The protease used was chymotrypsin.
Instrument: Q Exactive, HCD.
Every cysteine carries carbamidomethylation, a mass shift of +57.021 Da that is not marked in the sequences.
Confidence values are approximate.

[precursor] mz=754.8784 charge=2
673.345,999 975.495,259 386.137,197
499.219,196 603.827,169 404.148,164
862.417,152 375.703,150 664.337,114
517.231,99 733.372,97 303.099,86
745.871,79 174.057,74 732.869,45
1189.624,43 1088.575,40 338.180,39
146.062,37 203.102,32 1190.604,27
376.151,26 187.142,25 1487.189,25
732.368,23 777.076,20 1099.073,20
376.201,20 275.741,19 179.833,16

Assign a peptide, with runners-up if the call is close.
[Acetyl]-METILEQQRRY (fairly high, 90%)

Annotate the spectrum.
- 146.062: a1+
- 174.057: b1+
- 303.099: b2+
- 338.180: y2+
- 375.703: y5++
- 376.151: a3+
- 386.137: b3-H2O+
- 404.148: b3+
- 499.219: b4-H2O+
- 517.231: b4+
- 603.827: y9++
- 664.337: b10++
- 733.372: y5-NH3+
- 745.871: parent-H2O++
- 862.417: y6-NH3+
- 975.495: y7-NH3+
- 1088.575: y8-NH3+
- 1189.624: y9-NH3+

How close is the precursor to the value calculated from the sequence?
The m/z calculates to 754.8799, so the error is -2.0 ppm.